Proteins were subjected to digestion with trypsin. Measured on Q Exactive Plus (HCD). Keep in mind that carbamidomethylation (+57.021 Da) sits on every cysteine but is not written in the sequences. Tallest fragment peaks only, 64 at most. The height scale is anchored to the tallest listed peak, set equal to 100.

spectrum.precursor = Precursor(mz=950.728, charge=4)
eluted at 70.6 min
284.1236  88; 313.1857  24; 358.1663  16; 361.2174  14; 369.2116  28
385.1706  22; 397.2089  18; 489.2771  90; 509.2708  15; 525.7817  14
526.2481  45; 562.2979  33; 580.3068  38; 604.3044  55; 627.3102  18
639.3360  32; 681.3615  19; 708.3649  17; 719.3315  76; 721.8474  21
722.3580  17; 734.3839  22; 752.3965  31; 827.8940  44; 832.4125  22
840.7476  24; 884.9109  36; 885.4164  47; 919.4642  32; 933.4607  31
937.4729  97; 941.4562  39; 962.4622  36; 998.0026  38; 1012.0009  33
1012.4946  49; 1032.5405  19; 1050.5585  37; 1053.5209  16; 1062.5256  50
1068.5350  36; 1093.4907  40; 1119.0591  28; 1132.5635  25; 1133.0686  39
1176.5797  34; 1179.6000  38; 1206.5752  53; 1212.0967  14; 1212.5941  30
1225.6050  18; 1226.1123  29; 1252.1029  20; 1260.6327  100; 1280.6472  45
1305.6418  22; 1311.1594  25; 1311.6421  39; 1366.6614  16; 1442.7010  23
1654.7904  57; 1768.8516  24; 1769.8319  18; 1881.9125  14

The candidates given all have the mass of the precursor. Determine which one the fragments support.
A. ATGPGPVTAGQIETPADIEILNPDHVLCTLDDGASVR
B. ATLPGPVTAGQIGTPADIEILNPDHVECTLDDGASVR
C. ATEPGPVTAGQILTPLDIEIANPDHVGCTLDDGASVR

A. Matched b and y fragment ions: 32 for A, 7 for B and 7 for C.

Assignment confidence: 99%
Identified fragments: 284.1236 -> int PAD | 361.2174 -> y3 | 369.2116 -> int PVTA | 385.1706 -> int TPAD | 397.2089 -> int PADI | 489.2771 -> y5 | 526.2481 -> int PADIE | 562.2979 -> b7-H2O | 580.3068 -> b7 | 604.3044 -> y6 | 639.3360 -> int PADIEI | 681.3615 -> b8 | 719.3315 -> y7 | 721.8474 -> y13^2 | 734.3839 -> b9-H2O | 752.3965 -> b9 | 827.8940 -> y15^2 | 832.4125 -> y8 | 840.7476 -> y23^3 | 884.9109 -> y16^2 | 885.4164 -> y16^2 M+1 | 919.4642 -> b11-H2O | 933.4607 -> y9 | 937.4729 -> b11 | 941.4562 -> y17^2 | 998.0026 -> y18^2 | 1032.5405 -> b12-H2O | 1050.5585 -> b12 | 1053.5209 -> y19-H2O^2 | 1062.5256 -> y19^2 | 1093.4907 -> y10 | 1119.0591 -> y20^2 | 1176.5797 -> y21^2 | 1179.6000 -> b13 | 1206.5752 -> y11 | 1212.0967 -> y22^2 | 1212.5941 -> y22^2 M+1 | 1252.1029 -> y23-NH3^2 | 1260.6327 -> y23^2 | 1280.6472 -> b14 | 1305.6418 -> y12 | 1311.1594 -> y24^2 | 1366.6614 -> y25-H2O^2 | 1442.7010 -> y13 | 1654.7904 -> y15 | 1768.8516 -> y16 | 1881.9125 -> y17